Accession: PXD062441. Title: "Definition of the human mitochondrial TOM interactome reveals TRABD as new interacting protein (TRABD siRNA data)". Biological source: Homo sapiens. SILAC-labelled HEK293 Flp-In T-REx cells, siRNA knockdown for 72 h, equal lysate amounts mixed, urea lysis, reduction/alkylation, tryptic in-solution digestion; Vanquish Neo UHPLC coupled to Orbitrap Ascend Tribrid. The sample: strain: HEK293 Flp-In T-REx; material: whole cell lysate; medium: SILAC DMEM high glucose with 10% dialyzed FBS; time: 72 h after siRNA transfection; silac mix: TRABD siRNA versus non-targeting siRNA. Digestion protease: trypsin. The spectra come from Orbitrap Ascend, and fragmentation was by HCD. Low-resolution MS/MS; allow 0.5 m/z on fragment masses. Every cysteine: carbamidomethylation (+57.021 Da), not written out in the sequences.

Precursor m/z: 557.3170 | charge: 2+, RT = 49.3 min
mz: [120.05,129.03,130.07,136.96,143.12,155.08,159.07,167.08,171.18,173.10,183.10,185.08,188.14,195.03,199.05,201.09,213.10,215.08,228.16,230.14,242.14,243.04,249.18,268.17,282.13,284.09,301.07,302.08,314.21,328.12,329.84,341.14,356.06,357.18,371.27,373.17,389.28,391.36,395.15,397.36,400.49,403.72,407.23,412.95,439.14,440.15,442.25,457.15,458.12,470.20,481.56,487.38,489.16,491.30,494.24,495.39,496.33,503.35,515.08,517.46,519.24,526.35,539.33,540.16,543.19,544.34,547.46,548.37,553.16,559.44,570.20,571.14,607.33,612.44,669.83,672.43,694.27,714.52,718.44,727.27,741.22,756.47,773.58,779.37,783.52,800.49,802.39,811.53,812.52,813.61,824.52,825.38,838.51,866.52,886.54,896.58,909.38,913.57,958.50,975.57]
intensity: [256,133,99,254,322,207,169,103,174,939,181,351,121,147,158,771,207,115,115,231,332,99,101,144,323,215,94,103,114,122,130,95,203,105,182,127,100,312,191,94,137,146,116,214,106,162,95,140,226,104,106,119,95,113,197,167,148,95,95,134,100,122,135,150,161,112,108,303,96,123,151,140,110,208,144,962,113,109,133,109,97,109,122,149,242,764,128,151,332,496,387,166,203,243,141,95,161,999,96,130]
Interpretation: TVLQNYLPR(+10.01) (very strong)
Bonds covered: 5 of 8 | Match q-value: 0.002 | Protein match: 2-hydroxyacyl-CoA lyase 1 (HACL1, Q9UJ83) | Residues: 407-415 | Protein's organism: Homo sapiens | Stretches of unproven order: T1-V2, N5-L7
Ions assigned: 185.08 y1; 282.13 y2; 672.43 y5; 800.49 y6; 913.57 y7; 201.09 b2; 314.21 b3; 442.25 b4; 167.08 y1-H2O; 183.10 b2-H2O; 539.33 b5-NH3; 173.10 a2; 548.37 precursor-H2O^2